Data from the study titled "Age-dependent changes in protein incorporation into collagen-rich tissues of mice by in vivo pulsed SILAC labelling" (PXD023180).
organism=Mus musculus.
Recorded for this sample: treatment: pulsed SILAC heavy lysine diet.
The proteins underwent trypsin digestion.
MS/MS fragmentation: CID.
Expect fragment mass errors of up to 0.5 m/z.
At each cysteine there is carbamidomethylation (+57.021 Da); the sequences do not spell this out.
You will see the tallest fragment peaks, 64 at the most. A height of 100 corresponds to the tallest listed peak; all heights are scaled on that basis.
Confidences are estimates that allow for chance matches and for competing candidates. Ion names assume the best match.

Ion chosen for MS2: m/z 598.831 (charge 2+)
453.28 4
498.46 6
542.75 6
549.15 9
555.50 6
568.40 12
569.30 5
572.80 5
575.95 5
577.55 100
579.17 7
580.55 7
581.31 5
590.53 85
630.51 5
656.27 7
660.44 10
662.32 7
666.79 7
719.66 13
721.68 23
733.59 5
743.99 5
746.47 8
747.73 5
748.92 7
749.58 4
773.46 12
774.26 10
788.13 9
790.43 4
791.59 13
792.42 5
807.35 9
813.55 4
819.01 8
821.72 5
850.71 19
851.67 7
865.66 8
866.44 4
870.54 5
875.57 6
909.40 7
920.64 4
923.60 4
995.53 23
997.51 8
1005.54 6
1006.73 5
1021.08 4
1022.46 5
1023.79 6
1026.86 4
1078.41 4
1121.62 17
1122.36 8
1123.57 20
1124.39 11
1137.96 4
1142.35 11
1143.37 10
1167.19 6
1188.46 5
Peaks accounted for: 749.58 y6+ | 850.71 y7+ +T | 997.51 y8+ +F | 746.47 b6+ | 909.40 b7+ +Y | 1022.46 b8+ +L | 1005.54 b8-NH3+ | 851.67 y7+ isotope | 1006.73 b8-NH3+ isotope
Proposed peptide: (+43.01)-RFTGLQYLR
Est. probability: 0.60
Not ruled out: none of these (confidence 0.40)
Neutral mass: 1195.647 Da